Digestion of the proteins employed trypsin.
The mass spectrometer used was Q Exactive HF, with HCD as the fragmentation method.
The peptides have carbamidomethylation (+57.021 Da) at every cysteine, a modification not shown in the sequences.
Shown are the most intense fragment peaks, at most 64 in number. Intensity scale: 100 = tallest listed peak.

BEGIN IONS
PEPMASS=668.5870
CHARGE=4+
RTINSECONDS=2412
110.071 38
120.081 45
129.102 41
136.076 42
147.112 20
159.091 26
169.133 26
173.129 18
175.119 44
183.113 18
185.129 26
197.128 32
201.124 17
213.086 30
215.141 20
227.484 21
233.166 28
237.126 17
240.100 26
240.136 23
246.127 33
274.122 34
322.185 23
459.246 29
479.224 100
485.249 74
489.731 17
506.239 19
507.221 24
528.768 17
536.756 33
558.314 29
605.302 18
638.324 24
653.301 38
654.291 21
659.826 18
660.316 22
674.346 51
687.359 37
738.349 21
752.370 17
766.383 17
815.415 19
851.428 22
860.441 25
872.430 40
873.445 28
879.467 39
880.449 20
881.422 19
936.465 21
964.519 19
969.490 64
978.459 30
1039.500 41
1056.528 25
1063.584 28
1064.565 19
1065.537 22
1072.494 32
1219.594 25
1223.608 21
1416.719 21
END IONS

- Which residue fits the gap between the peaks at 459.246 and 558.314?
  The gap equals 99.068 and corresponds to valine (V), which has a residue mass of 99.068.

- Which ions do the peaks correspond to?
  175.119 y1; 322.185 y2; 459.246 y3; 558.314 y4; 687.359 y5; 815.415 y6; 872.430 y7; 969.490 y8; 485.249 y8^2+; 1056.528 y9; 528.768 y9^2+; 1219.594 y10; 659.826 y11^2+; 880.449 y15^2+; 240.100 b2; 1039.500 y9-17; 1065.537 y18-18^2+; 506.239 b5-18; 507.221 b5-17; 653.301 b6-18; 654.291 b6-17; 766.383 b7-18; 169.133 int PV-28; 197.128 int PV; 110.071 H immonium; 120.081 F immonium; 136.076 Y immonium

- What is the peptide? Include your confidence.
  [Gln->pyro-Glu]-QQNGIFIQTDKPVYSPGQEVHFR, firm

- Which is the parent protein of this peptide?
  Alpha-2-macroglobulin like 1 (A2ML1, F1MB32), residues 120 to 142.

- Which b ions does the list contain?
  b2.

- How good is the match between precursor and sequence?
  m/z (calc) = 668.5870; error = -0.1 ppm.